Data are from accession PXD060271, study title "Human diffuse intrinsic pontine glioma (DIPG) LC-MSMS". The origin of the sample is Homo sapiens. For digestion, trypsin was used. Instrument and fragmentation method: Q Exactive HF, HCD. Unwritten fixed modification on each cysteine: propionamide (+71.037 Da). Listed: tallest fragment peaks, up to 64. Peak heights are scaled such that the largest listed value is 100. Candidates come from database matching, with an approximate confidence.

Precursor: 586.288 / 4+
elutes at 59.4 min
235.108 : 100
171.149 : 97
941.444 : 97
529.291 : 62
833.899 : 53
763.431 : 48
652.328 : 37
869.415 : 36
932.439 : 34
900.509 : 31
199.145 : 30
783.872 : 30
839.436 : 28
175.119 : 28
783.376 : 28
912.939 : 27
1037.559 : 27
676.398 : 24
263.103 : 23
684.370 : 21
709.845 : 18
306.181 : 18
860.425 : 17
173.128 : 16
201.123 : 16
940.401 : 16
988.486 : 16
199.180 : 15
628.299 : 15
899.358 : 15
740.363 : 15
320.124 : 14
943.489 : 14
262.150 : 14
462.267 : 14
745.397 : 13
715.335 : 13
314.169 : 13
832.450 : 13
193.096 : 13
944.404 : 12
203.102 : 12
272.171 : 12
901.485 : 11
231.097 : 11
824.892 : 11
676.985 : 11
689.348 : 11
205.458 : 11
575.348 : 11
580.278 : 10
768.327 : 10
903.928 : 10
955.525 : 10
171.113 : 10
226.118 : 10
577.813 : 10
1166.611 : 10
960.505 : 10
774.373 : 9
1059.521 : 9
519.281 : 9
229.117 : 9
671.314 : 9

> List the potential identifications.
VVDFGSATFDHEHHSTIVSTR
Conf.: secure
Could also be: none found

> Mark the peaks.
y1 175.119, y4 462.267, y5 575.348, y6 676.398, y7 763.431, y9 1037.559, y9²⁺ 519.281, y10 1166.611, y11²⁺ 652.328, y12²⁺ 709.845, y13²⁺ 783.376, y14²⁺ 833.899, y15²⁺ 869.415, y16²⁺ 912.939, y17²⁺ 941.444, y18³⁺ 676.985, y19³⁺ 715.335, b2 199.145, b3 314.169, y13-H2O²⁺ 774.373, y14-H2O²⁺ 824.892, y15-H2O²⁺ 860.425, y16-H2O²⁺ 903.928, y17-H2O²⁺ 932.439, a2 171.149, internal DF-CO 235.108, internal DF 263.103, internal DFG 320.124, y13²⁺ 13C 783.872

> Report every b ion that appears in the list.
b2 and b3.

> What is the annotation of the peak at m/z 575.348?
The ion y5 accounts for m/z 575.348: the last 5 residues (IVSTR), charge 1+.

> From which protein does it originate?
Dual specificity protein kinase CLK2 (CLK2, P49760), residues 325 to 345.

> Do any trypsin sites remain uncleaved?
There are none.